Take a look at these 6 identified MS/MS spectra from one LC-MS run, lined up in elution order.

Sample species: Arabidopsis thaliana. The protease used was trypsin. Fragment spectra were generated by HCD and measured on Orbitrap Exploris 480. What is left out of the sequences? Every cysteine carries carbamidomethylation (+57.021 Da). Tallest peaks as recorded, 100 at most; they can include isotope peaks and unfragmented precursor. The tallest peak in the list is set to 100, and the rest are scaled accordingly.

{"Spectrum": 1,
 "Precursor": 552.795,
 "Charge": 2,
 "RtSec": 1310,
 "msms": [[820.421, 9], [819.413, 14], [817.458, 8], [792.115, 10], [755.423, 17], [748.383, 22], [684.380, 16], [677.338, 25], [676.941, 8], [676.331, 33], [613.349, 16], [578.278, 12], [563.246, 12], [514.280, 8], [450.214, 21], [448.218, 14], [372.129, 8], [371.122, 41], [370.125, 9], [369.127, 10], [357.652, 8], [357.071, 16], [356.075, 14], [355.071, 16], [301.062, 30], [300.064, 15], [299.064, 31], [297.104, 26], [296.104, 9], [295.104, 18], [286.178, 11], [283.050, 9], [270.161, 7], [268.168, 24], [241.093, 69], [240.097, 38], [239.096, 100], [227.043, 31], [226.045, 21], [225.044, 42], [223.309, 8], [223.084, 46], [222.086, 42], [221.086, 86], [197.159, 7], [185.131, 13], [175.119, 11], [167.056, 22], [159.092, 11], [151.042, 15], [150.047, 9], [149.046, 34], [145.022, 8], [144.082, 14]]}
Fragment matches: 175.119 = y1+; 450.214 = y3+; 578.278 = y4+; 748.383 = y6+; 819.413 = y7+; 286.178 = b3+; 613.349 = y5-CH4SO+; 684.380 = y6-CH4SO+; 755.423 = y7-CH4SO+; 268.168 = b3-H2O+; 820.421 = y7+ isotope
ID: ATLAAVQQM(+15.99)R, 90%
Explained intensity: 15%
Stretches of unproven order: A1-L3, A5-V6, Q8-M9

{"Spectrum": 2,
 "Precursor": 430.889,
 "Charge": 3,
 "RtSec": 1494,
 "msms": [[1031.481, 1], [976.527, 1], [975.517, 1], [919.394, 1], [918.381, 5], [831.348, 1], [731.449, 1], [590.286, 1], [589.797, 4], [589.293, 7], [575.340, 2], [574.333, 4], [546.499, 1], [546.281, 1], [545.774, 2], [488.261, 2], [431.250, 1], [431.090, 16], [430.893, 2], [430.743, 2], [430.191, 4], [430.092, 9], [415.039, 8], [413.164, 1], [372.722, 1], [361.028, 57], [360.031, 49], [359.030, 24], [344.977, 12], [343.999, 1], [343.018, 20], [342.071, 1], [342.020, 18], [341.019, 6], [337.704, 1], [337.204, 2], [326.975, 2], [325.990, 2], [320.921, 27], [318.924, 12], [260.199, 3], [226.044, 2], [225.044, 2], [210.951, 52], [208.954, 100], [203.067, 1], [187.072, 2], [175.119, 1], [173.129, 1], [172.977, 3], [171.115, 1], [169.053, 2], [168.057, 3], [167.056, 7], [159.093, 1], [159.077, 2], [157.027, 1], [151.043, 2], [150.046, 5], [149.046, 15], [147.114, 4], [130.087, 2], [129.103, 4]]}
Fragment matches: 147.114 = y1+; 260.199 = y2+; 731.449 = y6+; 975.517 = y8+; 488.261 = y8++; 545.774 = y9++; 589.293 = y10++; 1031.481 = b9+; 129.103 = y1-H2O+; 130.087 = y1-NH3+; 173.129 = a2+; 430.893 = precursor+++; 589.797 = y10++ isotope; 976.527 = y8+ isotope
ID: ISDDESRVELK, 90%
Explained intensity: 7%
Stretches of unproven order: D4-E5, S6-E9

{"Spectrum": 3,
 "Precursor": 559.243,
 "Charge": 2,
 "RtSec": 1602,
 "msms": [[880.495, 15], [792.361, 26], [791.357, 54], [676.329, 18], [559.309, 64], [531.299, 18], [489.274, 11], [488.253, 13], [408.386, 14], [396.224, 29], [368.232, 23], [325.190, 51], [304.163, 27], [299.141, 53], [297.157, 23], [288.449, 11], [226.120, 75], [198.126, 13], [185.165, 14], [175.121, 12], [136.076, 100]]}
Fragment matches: 175.121 = y1+; 304.163 = y2+; 676.329 = y6+; 791.357 = y7+; 299.141 = a2+; 136.076 = immonium Y; 792.361 = y7+ isotope
ID: YYDSGIDER, 99%
Explained intensity: 44%
Stretches of unproven order: S4-D7

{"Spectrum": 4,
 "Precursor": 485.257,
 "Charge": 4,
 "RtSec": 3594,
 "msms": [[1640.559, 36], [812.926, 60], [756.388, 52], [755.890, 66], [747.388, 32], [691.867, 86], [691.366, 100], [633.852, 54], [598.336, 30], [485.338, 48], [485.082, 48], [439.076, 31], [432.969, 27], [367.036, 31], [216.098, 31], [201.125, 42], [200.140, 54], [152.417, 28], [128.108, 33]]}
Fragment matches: 598.336 = y10++; 633.852 = y11++; 691.366 = y12++; 755.890 = y13++; 201.125 = b2+; 216.098 = int(TN); 691.867 = y12++ isotope; 756.388 = y13++ isotope
ID: VTNLEDASEHIGEVLRR, 90%
Explained intensity: 52%
Stretches of unproven order: V1-T2, N3-L4, S8-R17

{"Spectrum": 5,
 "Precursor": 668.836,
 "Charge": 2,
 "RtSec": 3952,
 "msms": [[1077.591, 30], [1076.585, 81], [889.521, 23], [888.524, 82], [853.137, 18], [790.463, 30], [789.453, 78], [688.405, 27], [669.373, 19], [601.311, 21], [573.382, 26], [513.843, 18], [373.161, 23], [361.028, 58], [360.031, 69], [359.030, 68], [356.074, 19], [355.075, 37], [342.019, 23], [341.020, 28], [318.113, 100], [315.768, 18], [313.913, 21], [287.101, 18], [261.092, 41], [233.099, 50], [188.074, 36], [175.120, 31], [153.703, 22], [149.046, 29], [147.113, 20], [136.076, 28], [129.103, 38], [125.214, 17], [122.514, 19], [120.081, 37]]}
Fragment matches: 175.120 = y1+; 573.382 = y5+; 688.405 = y6+; 789.453 = y7+; 888.524 = y8+; 1076.585 = y10+; 261.092 = b2+; 318.113 = b3+; 233.099 = a2+; 790.463 = y7+ isotope; 889.521 = y8+ isotope; 1077.591 = y10+ isotope
ID: MEGMVTDLTLAR, 90%; or MEGMVTDITLAR, 10%
Leucine and isoleucine cannot be told apart here.
Explained intensity: 46%
Stretches of unproven order: M1-E2, L8-A11

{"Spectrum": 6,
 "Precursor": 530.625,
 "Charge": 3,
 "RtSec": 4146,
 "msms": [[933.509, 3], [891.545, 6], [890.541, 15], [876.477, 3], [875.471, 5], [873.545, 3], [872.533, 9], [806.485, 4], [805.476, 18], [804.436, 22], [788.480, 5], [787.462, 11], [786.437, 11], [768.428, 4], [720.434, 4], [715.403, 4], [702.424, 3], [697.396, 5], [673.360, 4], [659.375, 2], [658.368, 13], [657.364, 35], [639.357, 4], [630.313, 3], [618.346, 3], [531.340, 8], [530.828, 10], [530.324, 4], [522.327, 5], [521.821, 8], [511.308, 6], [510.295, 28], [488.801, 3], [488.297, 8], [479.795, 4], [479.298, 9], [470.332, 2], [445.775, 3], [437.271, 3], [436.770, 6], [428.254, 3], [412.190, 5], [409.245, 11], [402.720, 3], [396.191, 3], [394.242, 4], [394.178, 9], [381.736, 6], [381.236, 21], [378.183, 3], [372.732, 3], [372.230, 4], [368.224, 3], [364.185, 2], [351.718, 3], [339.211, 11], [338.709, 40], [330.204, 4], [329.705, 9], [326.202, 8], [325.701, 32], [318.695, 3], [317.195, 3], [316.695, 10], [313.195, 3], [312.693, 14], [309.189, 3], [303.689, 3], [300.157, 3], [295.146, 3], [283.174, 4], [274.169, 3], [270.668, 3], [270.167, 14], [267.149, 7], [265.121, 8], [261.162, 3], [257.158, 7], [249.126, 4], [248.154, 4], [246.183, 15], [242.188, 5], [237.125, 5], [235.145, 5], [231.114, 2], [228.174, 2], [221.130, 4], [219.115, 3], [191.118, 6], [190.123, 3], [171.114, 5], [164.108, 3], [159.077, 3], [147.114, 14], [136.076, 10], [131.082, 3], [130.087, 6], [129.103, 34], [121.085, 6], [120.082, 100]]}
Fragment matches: 147.114 = y1+; 246.183 = y2+; 409.245 = y3+; 510.295 = y4+; 657.364 = y5+; 804.436 = y6+; 402.720 = y6++; 875.471 = y7+; 242.188 = b2+; 715.403 = b7+; 786.437 = b8+; 933.509 = b9+; 129.103 = y1-H2O+; 130.087 = y1-NH3+; 228.174 = y2-H2O+; 639.357 = y5-H2O+; 697.396 = b7-H2O+; 768.428 = b8-H2O+; 300.157 = int(IGE); 378.183 = int(FFT-H2O); 394.178 = int(FTY-H2O); 396.191 = int(FFT); 412.190 = int(FTY); 428.254 = int(KIGE); 120.082 = immonium F; 136.076 = immonium Y; 121.085 = immonium F isotope; 658.368 = y5+ isotope; 659.375 = y5+ 2nd isotope; 876.477 = y7+ isotope
ID: LKIGESSAFFTYVK, 99%
Explained intensity: 45%
Stretches of unproven order: L1-K2, I3-S7